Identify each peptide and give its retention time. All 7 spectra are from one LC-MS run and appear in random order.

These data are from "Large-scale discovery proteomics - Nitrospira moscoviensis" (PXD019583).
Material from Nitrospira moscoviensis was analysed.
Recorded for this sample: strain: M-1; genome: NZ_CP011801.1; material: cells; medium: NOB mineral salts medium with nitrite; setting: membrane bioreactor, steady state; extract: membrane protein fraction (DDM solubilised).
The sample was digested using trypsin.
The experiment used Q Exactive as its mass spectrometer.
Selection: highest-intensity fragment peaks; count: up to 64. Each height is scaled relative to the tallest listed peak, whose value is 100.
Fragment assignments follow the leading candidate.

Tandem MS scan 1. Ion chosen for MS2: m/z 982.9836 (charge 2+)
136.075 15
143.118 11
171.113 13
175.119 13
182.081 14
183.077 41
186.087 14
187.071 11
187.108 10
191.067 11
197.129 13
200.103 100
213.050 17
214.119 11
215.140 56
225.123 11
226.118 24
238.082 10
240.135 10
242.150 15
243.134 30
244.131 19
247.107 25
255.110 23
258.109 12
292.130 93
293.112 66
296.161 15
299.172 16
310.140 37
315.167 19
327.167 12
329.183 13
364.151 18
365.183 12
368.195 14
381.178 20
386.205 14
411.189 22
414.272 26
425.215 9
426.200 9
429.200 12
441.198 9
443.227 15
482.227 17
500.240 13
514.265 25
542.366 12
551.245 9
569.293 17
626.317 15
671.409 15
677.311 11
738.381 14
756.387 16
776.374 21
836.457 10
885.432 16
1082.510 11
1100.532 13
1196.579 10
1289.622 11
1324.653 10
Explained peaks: 182.081 = y1 +Y, 310.140 = y2 +Q, 381.178 = y3 +A, 243.134 = b2 +EL, 429.200 = b4 +AD, 500.240 = b5 +A, 756.387 = b7 +KQ, 885.432 = b8 +E, 1100.532 = b11 +GAS, 292.130 = y2-H2O, 293.112 = y2-NH3, 364.151 = y3-NH3, 225.123 = b2-H2O, 296.161 = b3-H2O, 411.189 = b4-H2O, 482.227 = b5-H2O, 738.381 = b7-H2O, 1082.510 = b11-H2O, 1196.579 = b12-NH3, 1324.653 = b13-NH3, 215.140 = a2, 226.118 = GSV-H2O internal, 244.131 = GSV internal, 258.109 = ADA internal, 299.172 = LQG internal, 315.167 = DAK internal, 329.183 = SLQ internal, 368.195 = KQE-H2O internal, 386.205 = KQE internal, 443.227 = DAKQ internal, 136.075 = imm Y
Proposed sequence: ELADAKQEGASLQGSVAQY - 0.99
Elution time: 24.3 minutes

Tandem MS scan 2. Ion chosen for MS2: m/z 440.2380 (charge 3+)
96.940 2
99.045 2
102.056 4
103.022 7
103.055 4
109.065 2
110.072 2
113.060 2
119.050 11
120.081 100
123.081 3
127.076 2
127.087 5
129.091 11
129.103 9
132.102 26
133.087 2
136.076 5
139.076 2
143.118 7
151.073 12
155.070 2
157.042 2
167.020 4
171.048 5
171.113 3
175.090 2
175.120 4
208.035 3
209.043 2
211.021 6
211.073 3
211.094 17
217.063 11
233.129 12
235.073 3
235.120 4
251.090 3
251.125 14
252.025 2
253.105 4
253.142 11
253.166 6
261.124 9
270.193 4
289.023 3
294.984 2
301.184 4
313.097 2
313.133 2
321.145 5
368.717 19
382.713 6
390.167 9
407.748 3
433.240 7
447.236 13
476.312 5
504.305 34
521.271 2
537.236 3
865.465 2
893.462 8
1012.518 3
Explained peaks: 132.102 = y1 +L, 270.193 = b2 +LR, 504.305 = b4 +PH, 301.184 = b5 2+ +P, 382.713 = b6 2+ +Y, 893.462 = b7 +E, 447.236 = b7 2+, 253.166 = b2-NH3, 127.087 = b2-NH3 2+, 175.120 = b3-H2O 2+, 476.312 = a4, 865.465 = a7, 233.129 = PY-CO internal, 235.120 = PH internal, 261.124 = PY internal, 390.167 = PYE internal, 537.236 = PYEF internal, 102.056 = imm E, 110.072 = imm H, 120.081 = imm F, 136.076 = imm Y
Proposed sequence: LRPHPYEFFL - 0.99
Elution time: 27.3 minutes

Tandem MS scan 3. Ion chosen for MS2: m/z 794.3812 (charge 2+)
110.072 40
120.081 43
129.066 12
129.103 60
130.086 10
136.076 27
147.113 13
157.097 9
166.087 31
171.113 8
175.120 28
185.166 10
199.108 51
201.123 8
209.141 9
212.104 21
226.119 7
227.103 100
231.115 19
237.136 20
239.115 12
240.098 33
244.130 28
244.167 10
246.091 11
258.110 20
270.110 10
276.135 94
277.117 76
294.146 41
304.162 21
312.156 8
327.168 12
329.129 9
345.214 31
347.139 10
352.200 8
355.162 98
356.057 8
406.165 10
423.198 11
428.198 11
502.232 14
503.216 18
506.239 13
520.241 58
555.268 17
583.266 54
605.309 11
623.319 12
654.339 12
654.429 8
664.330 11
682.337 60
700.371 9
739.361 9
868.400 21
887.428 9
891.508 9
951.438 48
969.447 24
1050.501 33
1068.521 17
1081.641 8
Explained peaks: 166.087 = y1 +F, 294.146 = y2 +Q, 520.241 = y4 +PE, 246.091 = b2 +MN, 347.139 = b3 +T, 583.266 = b5 +VH, 682.337 = b6 +V, 739.361 = b7 +G, 868.400 = b8 +E, 969.447 = b9 +T, 1068.521 = b10 +V, 276.135 = y2-H2O, 277.117 = y2-NH3, 406.165 = y3-NH3, 502.232 = y4-H2O, 503.216 = y4-NH3, 329.129 = b3-H2O, 428.198 = b4-H2O, 664.330 = b6-H2O, 951.438 = b9-H2O, 1050.501 = b10-H2O, 555.268 = a5, 654.339 = a6, 129.103 = VG-CO internal, 157.097 = VG internal, 199.108 = PE-CO internal, 201.123 = TV internal, 209.141 = VH-CO internal, 227.103 = PE internal, 237.136 = VH internal, 240.098 = EQ-H2O internal, 258.110 = EQ internal, 355.162 = PEQ internal, 423.198 = HVGE internal, 110.072 = imm H, 120.081 = imm F
Proposed sequence: MNTVHVGETVPEQF - 0.99
Elution time: 24.4 minutes

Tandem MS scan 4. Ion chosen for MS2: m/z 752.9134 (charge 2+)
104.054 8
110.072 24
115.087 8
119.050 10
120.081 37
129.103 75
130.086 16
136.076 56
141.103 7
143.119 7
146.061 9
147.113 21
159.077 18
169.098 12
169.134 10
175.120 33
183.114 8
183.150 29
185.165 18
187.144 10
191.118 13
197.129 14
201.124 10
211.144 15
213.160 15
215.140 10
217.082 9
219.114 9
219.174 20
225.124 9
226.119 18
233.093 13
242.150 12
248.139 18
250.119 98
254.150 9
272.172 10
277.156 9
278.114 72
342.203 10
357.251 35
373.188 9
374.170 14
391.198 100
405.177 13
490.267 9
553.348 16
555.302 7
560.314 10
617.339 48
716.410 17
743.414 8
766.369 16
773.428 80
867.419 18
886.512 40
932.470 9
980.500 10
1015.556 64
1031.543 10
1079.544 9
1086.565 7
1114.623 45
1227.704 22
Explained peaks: 560.314 = y5, 617.339 = y6 +G, 716.410 = y7 +V, 773.428 = y8 +G, 886.512 = y9 +L, 1015.556 = y10 +E, 1114.623 = y11 +V, 1227.704 = y12 +L, 278.114 = b2 +NY, 391.198 = b3 +L, 490.267 = b4 +V, 201.124 = y2-H2O, 373.188 = b3-H2O, 374.170 = b3-NH3, 250.119 = a2, 185.165 = LV-CO internal, 213.160 = LV internal, 277.156 = YL internal, 342.203 = LVE internal, 136.076 = imm Y
Proposed sequence: NYLVELGVGANRLS - 0.99
Elution time: 29.8 minutes

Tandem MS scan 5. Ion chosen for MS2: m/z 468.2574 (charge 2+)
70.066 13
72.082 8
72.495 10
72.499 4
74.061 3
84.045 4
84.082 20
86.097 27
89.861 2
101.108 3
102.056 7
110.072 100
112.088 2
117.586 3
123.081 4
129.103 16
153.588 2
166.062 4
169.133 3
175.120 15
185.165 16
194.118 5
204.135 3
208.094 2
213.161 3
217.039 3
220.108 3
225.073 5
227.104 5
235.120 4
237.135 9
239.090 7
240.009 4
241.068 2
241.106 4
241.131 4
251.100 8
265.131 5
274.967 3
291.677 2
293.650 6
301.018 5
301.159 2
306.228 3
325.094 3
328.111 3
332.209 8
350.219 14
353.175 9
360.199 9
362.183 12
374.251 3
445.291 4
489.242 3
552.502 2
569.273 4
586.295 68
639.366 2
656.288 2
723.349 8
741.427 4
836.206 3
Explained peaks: 175.120 = y1 +R, 360.199 = y3 +AN, 489.242 = y4 +E, 586.295 = y5 +P, 293.650 = y5 2+, 723.349 = y6 +H, 362.183 = y6 2+, 213.161 = b2 +IV, 350.219 = b3 +H, 569.273 = y5-NH3, 353.175 = y6-H2O 2+, 332.209 = b3-H2O, 185.165 = a2, 227.104 = PE internal, 235.120 = HP internal, 237.135 = VH internal, 70.066 = imm P, 72.082 = imm V, 84.045 = imm E-H2O, 86.097 = imm L/I, 102.056 = imm E, 110.072 = imm H, 112.088 = imm R-NH3
Proposed sequence: IVHPEANR - 0.95
Elution time: 4.1 minutes

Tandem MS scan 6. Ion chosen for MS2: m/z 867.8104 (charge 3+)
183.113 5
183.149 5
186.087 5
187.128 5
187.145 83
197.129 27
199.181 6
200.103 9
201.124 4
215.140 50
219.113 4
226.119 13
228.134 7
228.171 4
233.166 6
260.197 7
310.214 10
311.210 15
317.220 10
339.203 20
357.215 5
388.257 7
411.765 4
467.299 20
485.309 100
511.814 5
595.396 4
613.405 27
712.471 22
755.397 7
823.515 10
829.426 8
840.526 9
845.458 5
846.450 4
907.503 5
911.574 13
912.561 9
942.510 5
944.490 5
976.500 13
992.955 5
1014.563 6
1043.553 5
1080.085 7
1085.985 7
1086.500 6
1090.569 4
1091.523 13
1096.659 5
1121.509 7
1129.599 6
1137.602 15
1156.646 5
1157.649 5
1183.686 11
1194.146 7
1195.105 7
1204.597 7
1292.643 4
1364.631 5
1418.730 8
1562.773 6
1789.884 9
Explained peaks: 260.197 = y2 +LK, 317.220 = y3 +G, 388.257 = y4 +A, 485.309 = y5 +P, 613.405 = y6 +K, 712.471 = y7 +V, 840.526 = y8 +Q, 911.574 = y9 +A, 1096.659 = y11 +GQ, 1183.686 = y12 +S, 907.503 = y17 2+, 1014.563 = y19 2+ +VD, 1080.085 = y20 2+ +M, 1137.602 = y21 2+ +N[Deamidated], 1194.146 = y22 2+ +I, 215.140 = b2 +LT, 944.490 = b8, 1043.553 = b9 +V, 1156.646 = b10 +L, 1418.730 = b12 +FD, 1562.773 = b14 +SG, 823.515 = y8-NH3, 197.129 = b2-H2O, 310.214 = b3-H2O, 187.145 = a2, 186.087 = GQ internal, 200.103 = QA internal, 226.119 = PAG internal, 228.134 = QV internal, 228.171 = VK internal, 339.203 = PAGL internal, 1157.649 = b10 isotope
Proposed sequence: LTIN[Deamidated]MVDRVLFDSGQAQVKPAGLK - 0.99
Elution time: 32.0 minutes

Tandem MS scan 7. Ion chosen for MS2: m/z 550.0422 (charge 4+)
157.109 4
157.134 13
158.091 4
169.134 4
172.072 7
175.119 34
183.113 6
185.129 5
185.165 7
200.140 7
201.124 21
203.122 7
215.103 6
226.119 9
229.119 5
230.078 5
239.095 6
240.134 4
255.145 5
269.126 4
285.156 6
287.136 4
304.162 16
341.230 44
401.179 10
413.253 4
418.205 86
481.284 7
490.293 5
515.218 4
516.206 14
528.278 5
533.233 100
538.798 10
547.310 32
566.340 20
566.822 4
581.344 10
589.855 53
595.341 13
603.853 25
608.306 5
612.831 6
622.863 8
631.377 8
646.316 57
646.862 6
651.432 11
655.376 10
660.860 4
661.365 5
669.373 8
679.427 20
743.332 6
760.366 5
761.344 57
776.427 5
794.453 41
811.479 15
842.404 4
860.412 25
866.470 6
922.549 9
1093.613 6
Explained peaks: 175.119 = y1 +R, 304.162 = y2 +E, 418.205 = y3 +N, 533.233 = y4 +N[Deamidated], 646.316 = y5 +L, 761.344 = y6 +D, 860.412 = y7 +V, 185.129 = b2 +AL, 341.230 = b3 +R, 566.340 = b5 +PQ, 679.427 = b6 +I, 794.453 = b7 +D, 922.549 = b8 +K, 490.293 = b9 2+ +G, 1093.613 = b10 +N, 547.310 = b10 2+, 603.853 = b11 2+ +I, 669.373 = b12 2+ +M, 776.427 = b14 2+ +VD, 157.109 = y1-H2O, 158.091 = y1-NH3, 287.136 = y2-NH3, 401.179 = y3-NH3, 515.218 = y4-H2O, 516.206 = y4-NH3, 743.332 = y6-H2O, 842.404 = y7-H2O, 481.284 = b9-H2O 2+, 538.798 = b10-NH3 2+, 595.341 = b11-NH3 2+, 660.860 = b12-NH3 2+, 157.134 = a2, 651.432 = a6, 172.072 = GN internal, 201.124 = ID-CO internal, 215.103 = VD internal, 226.119 = PQ internal, 229.119 = ID internal, 230.078 = N[Deamidated]N internal, 285.156 = GNI internal, 413.253 = KGNI internal, 661.365 = b12-NH3 2+ isotope
Proposed sequence: ALRPQIDKGNIMVDLN[Deamidated]NER - 0.95
Elution time: 23.3 minutes